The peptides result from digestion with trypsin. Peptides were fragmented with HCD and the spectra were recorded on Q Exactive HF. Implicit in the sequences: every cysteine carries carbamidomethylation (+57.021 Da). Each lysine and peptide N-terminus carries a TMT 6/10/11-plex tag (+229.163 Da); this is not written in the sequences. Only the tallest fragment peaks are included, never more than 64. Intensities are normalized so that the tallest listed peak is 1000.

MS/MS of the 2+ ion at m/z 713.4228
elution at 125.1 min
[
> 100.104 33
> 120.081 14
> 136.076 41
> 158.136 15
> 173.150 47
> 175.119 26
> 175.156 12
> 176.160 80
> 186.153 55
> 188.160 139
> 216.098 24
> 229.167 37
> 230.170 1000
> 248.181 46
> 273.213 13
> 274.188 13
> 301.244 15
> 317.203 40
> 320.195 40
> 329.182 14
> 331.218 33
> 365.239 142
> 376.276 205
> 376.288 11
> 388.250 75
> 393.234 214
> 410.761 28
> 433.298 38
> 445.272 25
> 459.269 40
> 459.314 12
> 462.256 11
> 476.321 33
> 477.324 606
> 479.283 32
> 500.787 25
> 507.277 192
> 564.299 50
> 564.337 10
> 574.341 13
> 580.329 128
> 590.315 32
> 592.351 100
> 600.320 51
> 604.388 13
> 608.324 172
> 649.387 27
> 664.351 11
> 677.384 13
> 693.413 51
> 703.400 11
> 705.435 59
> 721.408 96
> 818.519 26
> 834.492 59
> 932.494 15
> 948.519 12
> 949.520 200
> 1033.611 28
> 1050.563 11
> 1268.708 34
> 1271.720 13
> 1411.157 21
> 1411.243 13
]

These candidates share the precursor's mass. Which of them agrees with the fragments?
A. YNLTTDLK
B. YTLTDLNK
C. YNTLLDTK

C (YNTLLDTK). b and y ions matched in the spectrum: 8 for A, 4 for B and 13 for C.

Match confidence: 0.99
Ion assignments: 136.076 is imm(Y); 216.098 is internal-NT; 230.170 is cleaved tag; 329.182 is internal-NTL; 365.239 is a(1); 376.276 is y(1); 393.234 is b(1); 459.314 is y(2)-H2O; 477.324 is y(2); 479.283 is a(2); 507.277 is b(2); 574.341 is y(3)-H2O; 580.329 is a(3); 590.315 is b(3)-H2O; 592.351 is y(3); 608.324 is b(3); 693.413 is a(4); 703.400 is b(4)-H2O; 705.435 is y(4); 721.408 is b(4); 818.519 is y(5); 834.492 is b(5); 932.494 is b(6)-NH3; 949.520 is b(6); 1033.611 is y(7); 1050.563 is b(7)